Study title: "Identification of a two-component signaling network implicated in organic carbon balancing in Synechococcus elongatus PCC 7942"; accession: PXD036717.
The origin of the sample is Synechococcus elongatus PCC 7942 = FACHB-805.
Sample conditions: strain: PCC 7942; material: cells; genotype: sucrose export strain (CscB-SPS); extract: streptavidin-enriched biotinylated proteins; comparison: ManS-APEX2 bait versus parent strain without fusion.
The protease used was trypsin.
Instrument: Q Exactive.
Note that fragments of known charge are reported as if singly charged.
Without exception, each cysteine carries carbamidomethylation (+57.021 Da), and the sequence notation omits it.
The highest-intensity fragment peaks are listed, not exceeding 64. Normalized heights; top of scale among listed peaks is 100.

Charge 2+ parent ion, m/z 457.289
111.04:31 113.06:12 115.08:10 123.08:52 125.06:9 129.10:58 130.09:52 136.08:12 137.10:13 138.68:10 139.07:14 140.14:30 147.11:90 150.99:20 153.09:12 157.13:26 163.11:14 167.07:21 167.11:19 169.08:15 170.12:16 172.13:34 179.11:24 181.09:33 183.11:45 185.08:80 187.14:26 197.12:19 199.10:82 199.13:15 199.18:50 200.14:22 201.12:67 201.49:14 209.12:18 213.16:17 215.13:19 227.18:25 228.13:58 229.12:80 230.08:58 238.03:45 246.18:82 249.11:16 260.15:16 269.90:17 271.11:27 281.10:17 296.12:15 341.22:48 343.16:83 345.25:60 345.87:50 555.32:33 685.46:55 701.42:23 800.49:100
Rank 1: IDNILVVK
Conf.: 99%
Other candidates: none in contention
Monoisotopic mass: 912.5644 Da
Matched intensity: 39%
Bond coverage: 6 of 7
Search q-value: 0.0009
Fragment assignments: {"y(1)": 147.11, "y(2)": 246.18, "y(3)": 345.25, "y(6)": 685.46, "y(7)": 800.49, "b(2)": 229.12, "b(3)": 343.16, "y(1)-H2O": 129.10, "y(1)-NH3": 130.09, "a(2)": 201.12, "int. NIL": 341.22}